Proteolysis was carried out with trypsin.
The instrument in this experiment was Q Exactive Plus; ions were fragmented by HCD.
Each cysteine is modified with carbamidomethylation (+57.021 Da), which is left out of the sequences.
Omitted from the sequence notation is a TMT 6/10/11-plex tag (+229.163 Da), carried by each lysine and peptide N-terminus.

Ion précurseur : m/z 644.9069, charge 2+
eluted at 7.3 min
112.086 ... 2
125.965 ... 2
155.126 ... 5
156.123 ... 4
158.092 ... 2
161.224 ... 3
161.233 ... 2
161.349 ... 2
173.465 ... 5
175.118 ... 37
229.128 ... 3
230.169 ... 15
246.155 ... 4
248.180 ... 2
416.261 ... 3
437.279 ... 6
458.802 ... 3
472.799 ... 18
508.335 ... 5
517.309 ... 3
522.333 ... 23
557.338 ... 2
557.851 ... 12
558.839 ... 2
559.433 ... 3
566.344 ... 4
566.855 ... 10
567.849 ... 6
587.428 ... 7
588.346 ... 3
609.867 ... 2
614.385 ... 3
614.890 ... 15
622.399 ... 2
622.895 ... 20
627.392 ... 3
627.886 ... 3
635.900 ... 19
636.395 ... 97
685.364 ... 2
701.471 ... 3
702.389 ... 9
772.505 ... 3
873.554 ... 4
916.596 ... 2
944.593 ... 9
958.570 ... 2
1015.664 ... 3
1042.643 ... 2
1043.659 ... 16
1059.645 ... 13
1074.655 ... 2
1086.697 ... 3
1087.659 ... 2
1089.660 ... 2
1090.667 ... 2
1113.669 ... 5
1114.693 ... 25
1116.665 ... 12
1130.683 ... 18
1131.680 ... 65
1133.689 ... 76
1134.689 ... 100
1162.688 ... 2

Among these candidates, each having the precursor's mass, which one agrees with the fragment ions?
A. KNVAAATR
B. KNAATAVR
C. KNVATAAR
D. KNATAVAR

The peptide is KNATAVAR (D).

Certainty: secure, 99%
Fragment assignments: {"y1": 175.12, "y2": 246.16, "y4": 416.26, "y5": 517.31, "y6": 588.35, "y7": 702.39, "b1": 587.43, "b2": 701.47, "b3": 772.51, "b4": 873.55, "b4^2": 437.28, "b5": 944.59, "b5^2": 472.80, "b6": 1043.66, "b6^2": 522.33, "b7": 1114.69, "b7^2": 557.85, "y1-17": 158.09, "y2-17": 229.13, "y7-17": 685.36, "a1": 559.43, "a5": 916.60, "a6": 1015.66, "a7": 1086.70, "precursor-18^2": 635.90, "precursor-17^2": 636.40, "imm(R-17)": 112.09, "whole tag": 230.17}